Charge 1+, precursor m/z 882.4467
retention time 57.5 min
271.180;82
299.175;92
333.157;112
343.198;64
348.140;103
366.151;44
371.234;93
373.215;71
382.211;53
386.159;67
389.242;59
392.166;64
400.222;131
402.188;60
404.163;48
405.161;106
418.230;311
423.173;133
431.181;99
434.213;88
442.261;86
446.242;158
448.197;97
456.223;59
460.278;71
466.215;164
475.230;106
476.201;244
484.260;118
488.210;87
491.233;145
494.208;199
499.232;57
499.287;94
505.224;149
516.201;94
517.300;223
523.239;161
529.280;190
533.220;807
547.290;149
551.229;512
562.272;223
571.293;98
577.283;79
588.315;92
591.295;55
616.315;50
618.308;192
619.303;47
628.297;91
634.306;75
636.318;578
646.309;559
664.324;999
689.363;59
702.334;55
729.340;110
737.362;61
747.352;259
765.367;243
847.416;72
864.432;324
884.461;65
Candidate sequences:
1) SMFGAGLTV, 0.99
Theoretical neutral mass: 881.4317 Da
Share of listed intensity explained: 61%
Bond coverage: 6 of 8
Protein match: V-type proton ATPase 21 kDa proteolipid subunit c'' (ATP6V0B, Q99437)
Species: Homo sapiens
Precursor neutral mass: 881.439 Da
Order taken from the database: S1-F3
Explained peaks: 299.175 (internal GAGL), 333.157 (internal FGAG), 343.198 (internal AGLT), 366.151 (b3), 371.234 (y4-H2O), 389.242 (y4), 405.161 (b4-H2O), 423.173 (b4), 442.261 (y5-H2O), 460.278 (y5), 466.215 (a5), 476.201 (b5-H2O), 494.208 (b5), 499.287 (y6-H2O), 517.300 (y6), 523.239 (a6), 533.220 (b6-H2O), 551.229 (b6), 636.318 (a7), 646.309 (b7-H2O), 664.324 (b7), 737.362 (a8), 747.352 (b8-H2O), 765.367 (b8), 864.432 (parent-H2O)

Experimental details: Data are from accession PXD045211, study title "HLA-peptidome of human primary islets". The sample was sourced from Homo sapiens. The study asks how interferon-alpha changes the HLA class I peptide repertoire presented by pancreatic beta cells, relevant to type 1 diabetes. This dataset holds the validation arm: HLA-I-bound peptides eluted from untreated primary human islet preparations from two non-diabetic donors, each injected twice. No protease was added before measurement. Note that the instrument was timsTOF SCP.